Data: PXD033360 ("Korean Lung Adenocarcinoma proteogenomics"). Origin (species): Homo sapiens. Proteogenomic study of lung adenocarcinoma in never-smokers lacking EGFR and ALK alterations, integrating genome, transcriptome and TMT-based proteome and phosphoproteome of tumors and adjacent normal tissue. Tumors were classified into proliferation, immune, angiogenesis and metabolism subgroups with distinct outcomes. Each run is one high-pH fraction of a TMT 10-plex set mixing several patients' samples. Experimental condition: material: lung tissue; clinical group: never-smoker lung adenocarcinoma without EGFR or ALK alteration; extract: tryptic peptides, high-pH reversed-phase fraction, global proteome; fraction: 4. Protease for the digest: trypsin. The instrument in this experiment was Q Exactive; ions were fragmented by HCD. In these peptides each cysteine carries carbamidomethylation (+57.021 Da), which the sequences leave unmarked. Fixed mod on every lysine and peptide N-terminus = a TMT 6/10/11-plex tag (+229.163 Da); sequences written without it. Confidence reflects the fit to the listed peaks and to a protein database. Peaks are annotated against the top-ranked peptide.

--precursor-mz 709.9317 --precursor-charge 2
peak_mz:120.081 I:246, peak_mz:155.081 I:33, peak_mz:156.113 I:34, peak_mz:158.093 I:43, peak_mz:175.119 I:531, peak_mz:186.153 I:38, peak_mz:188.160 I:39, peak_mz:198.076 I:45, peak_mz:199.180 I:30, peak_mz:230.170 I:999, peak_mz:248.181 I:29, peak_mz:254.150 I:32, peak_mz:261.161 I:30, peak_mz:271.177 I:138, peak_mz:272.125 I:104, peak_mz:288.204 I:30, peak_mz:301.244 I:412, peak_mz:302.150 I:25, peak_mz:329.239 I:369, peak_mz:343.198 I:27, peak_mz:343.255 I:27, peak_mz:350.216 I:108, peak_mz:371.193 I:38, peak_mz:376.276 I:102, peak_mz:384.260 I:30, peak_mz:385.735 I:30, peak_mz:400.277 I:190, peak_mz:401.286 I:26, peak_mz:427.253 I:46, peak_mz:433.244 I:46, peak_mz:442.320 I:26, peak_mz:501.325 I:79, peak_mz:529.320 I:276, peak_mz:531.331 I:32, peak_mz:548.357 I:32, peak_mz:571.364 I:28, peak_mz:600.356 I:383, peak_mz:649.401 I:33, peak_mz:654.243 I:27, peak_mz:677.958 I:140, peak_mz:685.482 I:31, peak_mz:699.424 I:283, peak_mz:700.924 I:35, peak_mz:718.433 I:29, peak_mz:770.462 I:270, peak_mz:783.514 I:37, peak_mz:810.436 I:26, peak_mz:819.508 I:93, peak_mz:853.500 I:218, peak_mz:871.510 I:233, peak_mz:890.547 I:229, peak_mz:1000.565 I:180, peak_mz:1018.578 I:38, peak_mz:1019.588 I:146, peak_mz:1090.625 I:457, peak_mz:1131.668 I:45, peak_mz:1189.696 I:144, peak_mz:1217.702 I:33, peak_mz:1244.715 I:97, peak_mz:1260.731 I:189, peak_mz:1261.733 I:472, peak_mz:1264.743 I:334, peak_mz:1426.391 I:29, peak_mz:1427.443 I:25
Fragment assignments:
175.119 y1 +R
288.204 y2 +I
401.286 y3 +L
548.357 y4 +F
649.401 y5 +T
819.508 y7 +VA
890.547 y8 +A
1019.588 y9 +E
1090.625 y10 +A
329.239 b1 +V
400.277 b2 +A
529.320 b3 +E
600.356 b4 +A
699.424 b5 +V
770.462 b6 +A
871.510 b7 +T
1018.578 b8 +F
1131.668 b9 +L
158.093 y1-NH3
271.177 y2-NH3
384.260 y3-NH3
531.331 y4-NH3
853.500 b7-H2O
1000.565 b8-H2O
301.244 a1
501.325 a3
700.924 prec-H2O²⁺
261.161 int FL
272.125 int AEA
343.198 int AVAT
371.193 int AEAV
433.244 int ATFL
120.081 imm. F
230.170 whole tag
Best candidate: VAEAVATFLIR (high)
PTMs: only the fixed ones | Formula: C63[13C]4H112N15[15N]O17 | Intensity explained: 73% | Protein match: Protein phosphatase methylesterase 1 (PPME1, Q9Y570) | Position in protein: 359-369 | Taxon: Homo sapiens | Order not fixed by the main ion series: none